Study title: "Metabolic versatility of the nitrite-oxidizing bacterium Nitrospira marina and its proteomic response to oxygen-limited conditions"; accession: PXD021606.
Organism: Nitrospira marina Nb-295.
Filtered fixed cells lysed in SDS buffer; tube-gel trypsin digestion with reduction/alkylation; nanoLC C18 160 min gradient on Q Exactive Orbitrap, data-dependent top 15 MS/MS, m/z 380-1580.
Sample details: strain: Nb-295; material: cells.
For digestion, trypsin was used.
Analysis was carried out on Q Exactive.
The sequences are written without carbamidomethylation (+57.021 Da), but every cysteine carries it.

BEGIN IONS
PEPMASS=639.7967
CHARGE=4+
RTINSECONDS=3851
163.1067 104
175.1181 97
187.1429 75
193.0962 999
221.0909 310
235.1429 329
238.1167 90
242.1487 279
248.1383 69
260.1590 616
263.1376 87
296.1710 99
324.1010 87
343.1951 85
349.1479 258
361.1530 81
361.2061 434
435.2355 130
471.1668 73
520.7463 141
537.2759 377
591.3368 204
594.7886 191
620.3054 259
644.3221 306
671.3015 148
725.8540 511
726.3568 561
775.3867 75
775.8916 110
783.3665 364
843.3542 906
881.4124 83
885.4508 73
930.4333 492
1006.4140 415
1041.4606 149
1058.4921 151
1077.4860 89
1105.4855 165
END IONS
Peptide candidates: {"DRGINDGDYVYVDGNPVDRPYR with an M+1 precursor": "85%"}
Mods: none | Elemental formula: C110H163N33O38 | Calculated mass: 2554.1837 Da | Intensity explained: 44% | Neutral mass: 2555.158 Da (M+1 peak)
Assigned peaks: y(1) 175.12 | y(4)^2 296.17 | y(3) 435.24 | y(9)^2 537.28 | y(4) 591.34 | y(10)^2 594.79 | y(11)^2 644.32 | b(6) 671.30 | y(12)^2 725.85 | y(12)^2 M+1 726.36 | y(13)^2 775.39 | y(13)^2 M+1 775.89 | b(8) 843.35 | y(7)-NH3 885.45 | b(9) 1006.41 | a(10) 1077.49 | b(10) 1105.49